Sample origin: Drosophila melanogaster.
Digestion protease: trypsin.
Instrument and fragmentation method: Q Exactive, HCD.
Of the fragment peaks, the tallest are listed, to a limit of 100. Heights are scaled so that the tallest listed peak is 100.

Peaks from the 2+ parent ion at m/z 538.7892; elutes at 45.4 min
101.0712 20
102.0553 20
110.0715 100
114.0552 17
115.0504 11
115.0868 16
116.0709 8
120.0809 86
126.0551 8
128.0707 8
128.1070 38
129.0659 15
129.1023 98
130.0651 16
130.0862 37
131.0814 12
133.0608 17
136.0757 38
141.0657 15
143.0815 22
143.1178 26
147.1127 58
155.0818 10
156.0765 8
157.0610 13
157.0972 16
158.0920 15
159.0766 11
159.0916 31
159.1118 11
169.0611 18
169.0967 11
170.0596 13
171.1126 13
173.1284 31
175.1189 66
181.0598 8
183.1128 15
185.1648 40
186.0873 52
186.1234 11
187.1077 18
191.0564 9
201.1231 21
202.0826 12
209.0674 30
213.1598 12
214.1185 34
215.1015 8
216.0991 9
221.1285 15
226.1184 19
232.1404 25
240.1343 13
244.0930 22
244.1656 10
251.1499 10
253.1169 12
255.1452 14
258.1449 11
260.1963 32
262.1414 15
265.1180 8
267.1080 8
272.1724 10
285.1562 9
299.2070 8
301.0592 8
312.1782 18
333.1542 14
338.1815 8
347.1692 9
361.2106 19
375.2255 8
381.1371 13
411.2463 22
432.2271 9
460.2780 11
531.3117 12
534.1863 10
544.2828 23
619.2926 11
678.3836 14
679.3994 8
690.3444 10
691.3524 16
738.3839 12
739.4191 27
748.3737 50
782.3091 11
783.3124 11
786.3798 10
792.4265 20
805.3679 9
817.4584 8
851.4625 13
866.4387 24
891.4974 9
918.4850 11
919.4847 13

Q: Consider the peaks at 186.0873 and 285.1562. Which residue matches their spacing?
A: gap=99.0689; residue=valine (V); residue mass=99.0684

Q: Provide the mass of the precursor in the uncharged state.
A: In daltons, 1075.564, from (m/z − 1.00728) × 2.

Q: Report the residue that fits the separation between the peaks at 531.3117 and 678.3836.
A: The spacing comes out at 147.0719. That corresponds to phenylalanine (F), residue mass 147.0684.

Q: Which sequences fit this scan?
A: ANVNFAVVDK - 99%

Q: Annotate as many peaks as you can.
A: 147.1127 is y1; 262.1414 is y2; 361.2106 is y3; 460.2780 is y4; 531.3117 is y5; 678.3836 is y6; 792.4265 is y7; 891.4974 is y8; 186.0873 is b2; 285.1562 is b3; 129.1023 is y1-H2O; 130.0862 is y1-NH3; 169.0611 is b2-NH3; 158.0920 is a2; 120.0809 is immonium F